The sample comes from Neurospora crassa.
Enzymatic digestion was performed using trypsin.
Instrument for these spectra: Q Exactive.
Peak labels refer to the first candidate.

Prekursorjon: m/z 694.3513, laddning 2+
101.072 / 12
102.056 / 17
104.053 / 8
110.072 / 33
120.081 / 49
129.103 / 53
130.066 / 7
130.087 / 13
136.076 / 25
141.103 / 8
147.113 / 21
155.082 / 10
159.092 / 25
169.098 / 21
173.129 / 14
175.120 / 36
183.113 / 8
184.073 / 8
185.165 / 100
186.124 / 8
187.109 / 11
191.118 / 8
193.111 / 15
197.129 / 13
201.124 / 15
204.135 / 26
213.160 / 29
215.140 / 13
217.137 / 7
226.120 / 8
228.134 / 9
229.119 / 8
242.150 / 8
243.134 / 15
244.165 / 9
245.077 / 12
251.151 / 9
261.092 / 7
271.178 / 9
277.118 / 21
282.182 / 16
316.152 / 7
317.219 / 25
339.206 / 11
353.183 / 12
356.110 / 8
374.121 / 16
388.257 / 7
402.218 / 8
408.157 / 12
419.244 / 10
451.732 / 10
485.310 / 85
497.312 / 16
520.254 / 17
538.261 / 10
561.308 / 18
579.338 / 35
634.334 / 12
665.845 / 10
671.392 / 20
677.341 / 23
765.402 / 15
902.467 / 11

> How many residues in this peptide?
The peptide has 12 residues.

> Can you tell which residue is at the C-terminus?
Lysine, written K.

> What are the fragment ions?
immonium E (102.056), immonium M (104.053), y1-H2O (129.103), y1-NH3 (130.087), y1 (147.113), immonium W (159.092), a2 (185.165), y2-H2O (186.124), y2-NH3 (187.109), y2 (204.135), b2 (213.160), internal-ALG (242.150), internal-PAL (282.182), y3 (317.219), internal-PALG (339.206), internal-EDE-H2O (356.110), internal-EDE (374.121), y4 (388.257), y5 (485.310), y6 (671.392)

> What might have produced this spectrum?
1. LVEDEMWPALGK, 99%

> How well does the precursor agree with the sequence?
The theoretical m/z is 694.3499, which gives an error of +2.0 ppm.

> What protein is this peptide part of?
L-galactose dehydrogenase (NCU05594, Q7S6W9), residues 380 to 391.

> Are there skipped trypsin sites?
None.